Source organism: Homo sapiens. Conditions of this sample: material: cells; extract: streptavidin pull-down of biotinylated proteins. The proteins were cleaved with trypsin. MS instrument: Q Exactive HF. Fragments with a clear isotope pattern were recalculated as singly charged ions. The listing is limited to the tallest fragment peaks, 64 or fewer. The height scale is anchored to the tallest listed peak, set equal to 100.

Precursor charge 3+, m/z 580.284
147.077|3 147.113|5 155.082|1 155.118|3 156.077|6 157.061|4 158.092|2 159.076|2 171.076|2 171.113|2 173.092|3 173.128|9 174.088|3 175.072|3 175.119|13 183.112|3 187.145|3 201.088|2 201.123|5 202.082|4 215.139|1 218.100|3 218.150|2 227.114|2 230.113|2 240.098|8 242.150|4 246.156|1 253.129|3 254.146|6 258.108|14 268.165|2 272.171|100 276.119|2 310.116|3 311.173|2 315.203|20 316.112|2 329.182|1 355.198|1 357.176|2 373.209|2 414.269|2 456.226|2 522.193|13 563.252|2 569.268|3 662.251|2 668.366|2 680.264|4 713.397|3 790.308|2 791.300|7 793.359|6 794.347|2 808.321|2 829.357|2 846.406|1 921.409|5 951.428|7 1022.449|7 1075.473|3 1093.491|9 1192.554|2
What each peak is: 175.119 is y1 +R, 272.171 is y2 +P, 793.359 is y7, 951.428 is y9 +GT, 175.072 is b2 +SS, 276.119 is b3 +T, 158.092 is y1-NH3, 157.061 is b2-H2O, 258.108 is b3-H2O, 357.176 is b4-H2O, 147.077 is a2, 155.082 is internal-AT-H2O, 159.076 is internal-GT, 171.113 is internal-VA, 173.092 is internal-AT, 173.128 is internal-TV-CO, 183.112 is internal-TV-H2O, 187.145 is internal-TL-CO, 201.123 is internal-TV, 215.139 is internal-TL, 242.150 is internal-LQ, 310.116 is internal-DHG, 373.209 is internal-TVAT, 522.193 is internal-PDHGD
Candidate sequences:
1) SSTVATLQGTPDHGDPR (90%)
Formula: C71H115N23O28
Theoretical neutral mass: 1737.8282 Da
Backbone bonds with an ion: 6 of 16
Protein: Mitotic interactor and substrate of PLK1 (MISP, Q8IVT2)
Location: 155-171
Protein's organism: Homo sapiens
Stretches of unproven order: V4-Q8, G9-T10, P11-D15